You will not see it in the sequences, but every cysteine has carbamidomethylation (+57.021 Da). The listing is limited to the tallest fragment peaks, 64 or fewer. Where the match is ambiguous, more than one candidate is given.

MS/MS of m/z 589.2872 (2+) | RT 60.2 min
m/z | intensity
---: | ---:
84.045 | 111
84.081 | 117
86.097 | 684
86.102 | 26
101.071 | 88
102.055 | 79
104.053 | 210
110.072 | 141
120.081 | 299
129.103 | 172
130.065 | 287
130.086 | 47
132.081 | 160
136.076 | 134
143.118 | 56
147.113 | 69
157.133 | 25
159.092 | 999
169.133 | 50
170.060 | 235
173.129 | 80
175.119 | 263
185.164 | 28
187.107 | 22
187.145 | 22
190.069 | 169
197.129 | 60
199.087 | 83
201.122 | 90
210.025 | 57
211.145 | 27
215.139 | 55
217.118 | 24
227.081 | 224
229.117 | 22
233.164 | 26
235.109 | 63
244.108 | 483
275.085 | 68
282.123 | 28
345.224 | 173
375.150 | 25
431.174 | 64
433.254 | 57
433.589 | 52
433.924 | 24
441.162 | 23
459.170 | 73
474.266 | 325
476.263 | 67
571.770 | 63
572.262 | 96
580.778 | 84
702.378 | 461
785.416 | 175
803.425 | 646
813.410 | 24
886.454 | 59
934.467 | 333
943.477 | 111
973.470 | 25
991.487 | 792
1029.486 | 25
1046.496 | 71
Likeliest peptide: WGMTLDEGIR - near certain
Mods: none
Mass error: +0.1 ppm
Cleavages seen: 7 of 9
From protein: Tubulointerstitial nephritis antigen-like (TINAGL1, Q9GZM7)
Protein's organism: Homo sapiens
Peak annotations:
immonium W	159.092
y9+	991.487
immonium L/I	86.097
y7+	803.425
b2+	244.108
y6+	702.378
y8+	934.467
y4+	474.266
y1+	175.119
immonium M	104.053
y7-H2O+	785.416
y3+	345.224
immonium E-H2O	84.045
y5-NH3+	572.262
int. LD-CO	201.122
p-NH3++	580.778
immonium E	102.055
int. TL-H2O	197.129
int. TL	215.139
b3+	375.150
y9-H2O+	973.470
int. TL-CO	187.145
int. LD	229.117

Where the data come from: The sample was prepared from Homo sapiens. Sample conditions: material: lung tissue; clinical group: lung adenocarcinoma tumor; method: nanoLC-MS/MS, Q Exactive Plus, data-dependent, label-free. Method used for fragmentation: HCD.